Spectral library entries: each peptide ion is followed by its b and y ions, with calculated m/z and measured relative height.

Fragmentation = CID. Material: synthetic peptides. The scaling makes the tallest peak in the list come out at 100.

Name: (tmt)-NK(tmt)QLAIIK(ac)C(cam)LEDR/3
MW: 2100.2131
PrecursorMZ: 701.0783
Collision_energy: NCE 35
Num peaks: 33
290.146 13 y2
344.213 5 b1
351.239 9 b2^2
415.268 38 b3^2
419.188 4 y3
431.708 3 y6^2
471.810 58 b4^2
488.250 2 y7^2
507.329 100 b5^2
532.273 4 y4
544.792 3 y8^2
563.871 88 b6^2
620.413 41 b7^2
636.853 9 y10^2
692.303 18 y5
705.466 13 b8^2
785.481 21 b9^2
829.530 4 b3
842.023 7 b10^2
862.409 34 y6
879.511 8 y12^2
906.544 36 b11^2
942.614 5 b4
964.058 33 b12^2
975.493 32 y7
1013.651 8 b5
1088.577 21 y8
1126.735 11 b6
1159.614 16 y9
1239.819 6 b7
1272.698 5 y10
1400.757 2 y11
1409.924 2 b8

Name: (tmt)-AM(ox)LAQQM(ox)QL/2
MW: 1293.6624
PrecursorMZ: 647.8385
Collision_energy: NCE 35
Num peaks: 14
260.160 20 y2
301.207 7 b1
407.196 37 y3
448.243 15 b2
535.254 39 y4
561.327 35 b3
632.364 81 b4
663.313 30 y5
734.350 17 y6
760.422 100 b5
847.434 11 y7
888.481 87 b6
994.470 6 y8
1035.516 61 b7

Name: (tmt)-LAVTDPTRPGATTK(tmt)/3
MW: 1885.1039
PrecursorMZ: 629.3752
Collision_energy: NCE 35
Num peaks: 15
343.254 2 b1
376.276 1 y1
402.245 1 y6^2
414.291 3 b2
477.323 1 y2
513.360 3 b3
542.322 11 b8^2
578.371 4 y3
579.346 100 y9^2
614.407 5 b4
687.383 2 y11^2
729.434 62 b5
736.917 2 y12^2
772.436 5 y13^2
803.482 11 y6

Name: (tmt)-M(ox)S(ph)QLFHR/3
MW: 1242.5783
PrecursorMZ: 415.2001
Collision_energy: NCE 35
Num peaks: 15
156.593 6 y2^2
175.119 17 y1
230.127 28 y3^2
286.669 18 y4^2
312.178 29 y2
350.698 13 y5^2
377.206 88 b1
434.197 1 y6^2
459.246 100 y3
535.241 13 b6^2
544.204 11 b2
572.330 18 y4
672.263 24 b3
785.347 8 b4
932.415 2 b5

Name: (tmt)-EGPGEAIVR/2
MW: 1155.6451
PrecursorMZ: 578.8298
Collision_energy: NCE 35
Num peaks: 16
175.119 20 y1
229.658 2 y4^2
274.187 4 y2
359.213 49 b1
387.271 3 y3
416.234 27 b2
458.309 100 y4
513.287 2 b3
587.351 2 y5
644.373 3 y6
699.351 94 b5
741.425 31 y7
770.388 63 b6
798.447 87 y8
883.472 72 b7
982.541 66 b8

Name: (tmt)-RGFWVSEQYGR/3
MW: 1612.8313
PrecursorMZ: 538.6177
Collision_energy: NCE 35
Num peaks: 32
175.119 6 y1
193.639 3 b1^2
198.106 1 y3^2
222.150 4 b2^2
232.140 6 y2
295.684 7 b3^2
326.656 1 y5^2
370.172 2 y6^2
386.271 2 b1
388.724 45 b4^2
395.204 21 y3
419.706 1 y7^2
438.258 38 b5^2
481.774 27 b6^2
512.746 2 y8^2
523.262 58 y4
546.295 37 b7^2
590.361 4 b3
610.325 77 b8^2
652.305 25 y5
691.856 30 b9^2
720.367 52 b10^2
739.337 100 y6
776.440 14 b4
838.405 20 y7
875.509 7 b5
962.541 2 b6
1024.485 3 y8
1091.583 3 b7
1171.553 2 y9
1219.642 2 b8
1228.575 2 y10

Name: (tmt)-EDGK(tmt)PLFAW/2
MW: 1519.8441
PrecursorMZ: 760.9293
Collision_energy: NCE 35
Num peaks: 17
359.213 3 b1
423.203 1 y3
444.763 15 b4^2
474.240 20 b2
493.290 2 b5^2
531.261 4 b3
536.287 25 y4
549.832 40 b6^2
623.366 100 b7^2
633.340 6 y5
658.884 95 b8^2
888.519 18 b4
990.597 3 y6
1047.619 22 y7
1098.656 3 b6
1162.646 3 y8
1245.724 3 b7